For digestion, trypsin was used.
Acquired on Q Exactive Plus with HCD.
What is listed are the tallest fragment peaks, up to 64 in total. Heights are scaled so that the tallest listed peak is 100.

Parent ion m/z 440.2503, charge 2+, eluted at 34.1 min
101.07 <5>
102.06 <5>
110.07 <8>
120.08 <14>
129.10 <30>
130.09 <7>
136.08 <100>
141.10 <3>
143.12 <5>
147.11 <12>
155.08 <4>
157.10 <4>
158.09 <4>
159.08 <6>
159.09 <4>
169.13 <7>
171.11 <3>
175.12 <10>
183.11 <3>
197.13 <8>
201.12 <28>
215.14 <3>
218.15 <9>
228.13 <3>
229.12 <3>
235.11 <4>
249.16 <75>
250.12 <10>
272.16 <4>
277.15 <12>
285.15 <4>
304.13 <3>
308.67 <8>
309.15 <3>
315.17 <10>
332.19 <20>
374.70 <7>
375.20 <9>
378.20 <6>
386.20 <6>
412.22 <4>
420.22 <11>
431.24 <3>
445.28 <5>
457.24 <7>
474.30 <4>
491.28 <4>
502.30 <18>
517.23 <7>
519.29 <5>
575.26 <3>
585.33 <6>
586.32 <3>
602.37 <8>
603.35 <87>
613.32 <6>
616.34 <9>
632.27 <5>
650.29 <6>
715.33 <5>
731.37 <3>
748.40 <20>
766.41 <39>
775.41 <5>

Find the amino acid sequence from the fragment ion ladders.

The precursor at m/z 440.2503, charge 2+, has a neutral mass of 878.486 Da.

Starting from water plus a proton (19.018), the y series reads from the C-terminus:
y1 147.11: +128.09 = K
y2 218.15: +71.04 = A
y3 332.19: +114.04 = N
y4 445.28: +113.09 = L/I
y5 502.30: +57.02 = G
y6 603.35: +101.05 = T
y7 766.41: +163.06 = Y
MH+ exceeds the last y ion by 113.08, corresponding to L/I

We read the b series from the N-terminus, starting from a proton (1.007):
b2 277.15: +276.14 = a gap consistent with L/I + Y
b3 378.20: +101.05 = T

Record: peptide IYTGLNAK, matched; mass 878.486 Da, calculated. Note that the steps do not separate L from I.

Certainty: very high, 99%
Annotated peaks:
147.11	y1
218.15	y2
332.19	y3
445.28	y4
502.30	y5
603.35	y6
766.41	y7
277.15	b2
378.20	b3
129.10	y1-H2O
130.09	y1-NH3
201.12	y2-NH3
315.17	y3-NH3
585.33	y6-H2O
586.32	y6-NH3
748.40	y7-H2O
374.70	y7-H2O++
375.20	y7-NH3++
249.16	a2
431.24	prec-H2O++
143.12	int. GL-CO
159.08	int. TG
171.11	int. GL
228.13	int. LN
272.16	int. TGL
285.15	int. GLN
386.20	int. TGLN
136.08	imm Y